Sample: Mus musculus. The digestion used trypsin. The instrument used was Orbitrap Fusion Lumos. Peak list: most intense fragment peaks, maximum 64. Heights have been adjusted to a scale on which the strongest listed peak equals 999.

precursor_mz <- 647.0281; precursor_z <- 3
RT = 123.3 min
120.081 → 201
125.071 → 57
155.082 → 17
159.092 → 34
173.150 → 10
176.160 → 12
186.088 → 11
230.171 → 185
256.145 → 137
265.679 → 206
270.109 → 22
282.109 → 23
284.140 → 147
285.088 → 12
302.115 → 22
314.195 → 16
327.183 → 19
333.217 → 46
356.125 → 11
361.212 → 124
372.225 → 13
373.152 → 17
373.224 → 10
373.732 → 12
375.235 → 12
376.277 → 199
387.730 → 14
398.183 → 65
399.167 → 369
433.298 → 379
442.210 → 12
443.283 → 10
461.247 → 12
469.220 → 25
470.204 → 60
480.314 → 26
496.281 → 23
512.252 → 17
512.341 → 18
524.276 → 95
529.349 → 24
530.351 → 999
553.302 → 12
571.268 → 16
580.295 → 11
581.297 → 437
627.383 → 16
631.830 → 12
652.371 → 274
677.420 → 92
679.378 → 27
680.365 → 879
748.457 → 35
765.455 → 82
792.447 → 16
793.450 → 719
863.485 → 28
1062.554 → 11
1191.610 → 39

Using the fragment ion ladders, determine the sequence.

Neutral precursor mass: 1938.062 Da, from m/z 647.0281 at charge 3+.

y series, C-terminal end first, starting from the mass of water plus a proton (19.018):
y1 376.277: +357.259 = K(+229.16)
y2 433.298: +57.021 = G
y3 530.351: +97.053 = P
y4 677.420: +147.069 = F
y5 748.457: +71.037 = A
y6 863.485: +115.028 = maybe D
From the last y ion up to MH+: 1075.58 = a stretch of undetermined residues

From the N-terminus, the b series, with one proton (1.007) as its origin:
b1 361.212: +360.205 = M with the terminal +229.16
b2 524.276: +163.064 = Y
b3 581.297: +57.021 = G
b4 680.365: +99.068 = V
b5 793.450: +113.085 = L/I
b? 1191.610: +398.160 = a stretch of undetermined residues

From b 793.450, y 863.485 and the neutral mass: 283.14 = maybe P + W; order not shown

That gives [TMT6plex]-MYGVL<283.14><115.028>AFPGK[TMT6plex]; these steps do not settle the rest. L = Leu or Ile.

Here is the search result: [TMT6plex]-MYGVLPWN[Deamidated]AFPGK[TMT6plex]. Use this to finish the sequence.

PW accounts for the 283.14 gap (calc. 283.132).
N[Deamidated] accounts for the 115.028 gap (calc. 115.027).
Its calculated mass is 1938.048 Da, and the precursor gives 1938.062.

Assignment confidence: 0.99
What each peak is: y1 at 376.277 | y2 at 433.298 | y3 at 530.351 | y3^2 at 265.679 | y4 at 677.420 | y5 at 748.457 | y6 at 863.485 | b1 at 361.212 | b2 at 524.276 | b3 at 581.297 | b4 at 680.365 | b5 at 793.450 | b8 at 1191.610 | y3-18 at 512.341 | a1 at 333.217 | a2 at 496.281 | a3 at 553.302 | a4 at 652.371 | a5 at 765.455 | int PG at 155.082 | int PW-28 at 256.145 | int PW at 284.140 | int WN[Deamidated] at 302.115 | int WN[Deamidated]A at 373.152 | int PWN[Deamidated] at 399.167 | int PWN[Deamidated]A at 470.204 | int LPWN[Deamidated] at 512.252 | Imm-F at 120.081 | Imm-W at 159.092 | whole tag at 230.171